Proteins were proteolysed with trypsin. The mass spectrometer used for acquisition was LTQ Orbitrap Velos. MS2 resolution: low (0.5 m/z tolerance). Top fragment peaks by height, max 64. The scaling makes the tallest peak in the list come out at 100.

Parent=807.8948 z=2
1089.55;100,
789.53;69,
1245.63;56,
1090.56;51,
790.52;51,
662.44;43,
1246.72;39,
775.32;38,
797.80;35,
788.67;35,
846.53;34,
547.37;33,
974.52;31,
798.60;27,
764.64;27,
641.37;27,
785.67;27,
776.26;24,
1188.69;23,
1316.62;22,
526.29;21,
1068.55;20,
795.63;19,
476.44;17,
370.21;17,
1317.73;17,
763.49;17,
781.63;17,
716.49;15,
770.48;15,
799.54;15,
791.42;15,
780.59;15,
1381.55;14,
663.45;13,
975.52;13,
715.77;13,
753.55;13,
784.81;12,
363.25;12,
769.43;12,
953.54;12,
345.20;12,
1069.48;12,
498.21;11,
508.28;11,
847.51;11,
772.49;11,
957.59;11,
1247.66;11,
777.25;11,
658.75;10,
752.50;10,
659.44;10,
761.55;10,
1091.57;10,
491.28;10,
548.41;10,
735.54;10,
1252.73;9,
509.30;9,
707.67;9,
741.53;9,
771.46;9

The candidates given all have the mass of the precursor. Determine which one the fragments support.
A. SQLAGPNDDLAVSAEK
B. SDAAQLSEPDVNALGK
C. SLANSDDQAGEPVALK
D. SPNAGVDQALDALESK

Answer: D
Matches (b and y ions) = 1 for A, 3 for B, 3 for C and 22 for D.

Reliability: confident
What each peak is:
y3 +ESK: 363.25
y4 +L: 476.44
y5 +A: 547.37
y6 +D: 662.44
y7 +L: 775.32
y8 +A: 846.53
y9 +Q: 974.52
y10 +D: 1089.55
y11 +V: 1188.69
y12 +G: 1245.63
y13 +A: 1316.62
y15(2+) +PN: 764.64
b4: 370.21
b6 +GV: 526.29
b7 +D: 641.37
b8 +Q: 769.43
b10 +AL: 953.54
b11 +D: 1068.55
b13 +AL: 1252.73
y3-H2O: 345.20
b6-H2O: 508.28
y5 isotope: 548.41
y6 isotope: 663.45
y7 isotope: 776.26
y8 isotope: 847.51
y9 isotope: 975.52
b11 isotope: 1069.48
y10 isotope: 1090.56
y12 isotope: 1246.72
y13 isotope: 1317.73